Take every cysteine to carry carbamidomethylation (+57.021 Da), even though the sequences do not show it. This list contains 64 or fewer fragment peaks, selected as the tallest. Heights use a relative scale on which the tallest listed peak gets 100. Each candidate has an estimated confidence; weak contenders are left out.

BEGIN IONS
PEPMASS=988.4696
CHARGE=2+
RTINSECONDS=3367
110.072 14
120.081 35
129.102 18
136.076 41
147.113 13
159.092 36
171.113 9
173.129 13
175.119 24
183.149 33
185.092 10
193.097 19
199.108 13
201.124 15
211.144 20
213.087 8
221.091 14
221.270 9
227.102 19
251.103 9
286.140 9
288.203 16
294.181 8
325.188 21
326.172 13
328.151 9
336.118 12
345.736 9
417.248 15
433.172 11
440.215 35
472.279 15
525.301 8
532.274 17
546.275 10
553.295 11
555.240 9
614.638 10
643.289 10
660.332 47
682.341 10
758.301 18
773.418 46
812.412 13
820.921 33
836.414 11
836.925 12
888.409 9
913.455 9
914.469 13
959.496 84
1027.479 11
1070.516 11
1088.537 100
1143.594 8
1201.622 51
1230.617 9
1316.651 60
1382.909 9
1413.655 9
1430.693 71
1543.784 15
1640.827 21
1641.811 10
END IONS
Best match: GYDPLNDIEWLQDEIR (0.99)
Mods: none
Formula: C88H130N22O30
Explained intensity: 72%
From protein: Uncharacterized GTP-binding protein YGR210C (YGR210C, P42942)
Observed mass: 1974.925 Da
Annotated peaks: 1088.537 is y_8, 959.496 is y_7, 1430.693 is y_11, 1316.651 is y_10, 1201.622 is y_9, 660.332 is y_5, 773.418 is y_6, 136.076 is Y immonium, 159.092 is W immonium, 440.215 is int. DPLN, 820.921 is y_13^2, 183.149 is int. PL-CO, 175.119 is y_1, 1640.827 is y_13, 325.188 is int. PLN, 211.144 is int. PL, 193.097 is a_2, 758.301 is b_7-NH3, 532.274 is y_4, 288.203 is y_2, 1543.784 is y_12, 417.248 is y_3, 221.091 is b_2, 326.172 is int. DPL, 812.412 is y_13-NH3^2, 336.118 is b_3, 553.295 is int. PLNDI, 433.172 is b_4, 682.341 is int. PLNDIE, 185.092 is int. DP-CO, 1413.655 is y_11-NH3, 888.409 is b_8, 213.087 is int. DP

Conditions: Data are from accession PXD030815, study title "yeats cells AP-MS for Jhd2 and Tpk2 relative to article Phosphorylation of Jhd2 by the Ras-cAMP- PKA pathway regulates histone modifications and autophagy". The sample was prepared from Saccharomyces cerevisiae. The sample was digested using trypsin. Instrument: Q Exactive HF; fragmentation: HCD.